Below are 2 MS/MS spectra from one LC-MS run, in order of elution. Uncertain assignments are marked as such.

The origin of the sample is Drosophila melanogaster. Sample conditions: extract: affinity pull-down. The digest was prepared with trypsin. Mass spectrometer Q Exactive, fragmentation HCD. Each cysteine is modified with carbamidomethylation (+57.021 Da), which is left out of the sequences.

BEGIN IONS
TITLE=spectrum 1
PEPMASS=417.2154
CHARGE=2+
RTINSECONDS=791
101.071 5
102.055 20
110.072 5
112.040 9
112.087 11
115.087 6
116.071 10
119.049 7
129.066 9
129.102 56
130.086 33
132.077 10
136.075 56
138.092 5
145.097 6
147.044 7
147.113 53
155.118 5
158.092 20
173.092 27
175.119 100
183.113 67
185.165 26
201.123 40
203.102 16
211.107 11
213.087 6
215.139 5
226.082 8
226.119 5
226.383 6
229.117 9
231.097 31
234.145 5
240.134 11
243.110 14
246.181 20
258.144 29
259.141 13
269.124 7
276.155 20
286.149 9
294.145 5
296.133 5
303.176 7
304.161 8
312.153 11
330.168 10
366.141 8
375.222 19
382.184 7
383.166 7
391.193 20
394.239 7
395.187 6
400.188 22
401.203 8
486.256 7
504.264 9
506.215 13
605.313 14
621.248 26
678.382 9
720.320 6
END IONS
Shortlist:
- EVTEVEK [0.90]
Intensity explained: 32%; Bond coverage: 5 of 6; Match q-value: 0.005; Neutral mass: 832.416 Da
Labelled peaks:
a1	102.055
y1-18	129.102
y1-17	130.086
y1	147.113
a2	201.123
b2-18	211.107
b2	229.117
y2-18	258.144
y2	276.155
b3-18	312.153
b3	330.168
y3	375.222
y4-18	486.256
y4	504.264
y5	605.313

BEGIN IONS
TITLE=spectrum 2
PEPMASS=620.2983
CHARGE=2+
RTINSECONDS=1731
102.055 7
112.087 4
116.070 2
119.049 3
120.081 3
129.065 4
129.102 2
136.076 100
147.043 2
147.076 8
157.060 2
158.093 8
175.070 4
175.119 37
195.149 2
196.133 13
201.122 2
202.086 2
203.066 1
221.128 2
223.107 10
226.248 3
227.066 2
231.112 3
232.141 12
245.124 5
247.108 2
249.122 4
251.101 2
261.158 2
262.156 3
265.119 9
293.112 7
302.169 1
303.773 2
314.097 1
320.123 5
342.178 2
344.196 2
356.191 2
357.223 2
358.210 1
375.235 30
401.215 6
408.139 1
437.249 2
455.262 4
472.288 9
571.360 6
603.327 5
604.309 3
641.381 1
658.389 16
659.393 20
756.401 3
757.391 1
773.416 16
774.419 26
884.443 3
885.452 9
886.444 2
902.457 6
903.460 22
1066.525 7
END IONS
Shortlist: no peptide assigned
Neutral mass: 1238.582 Da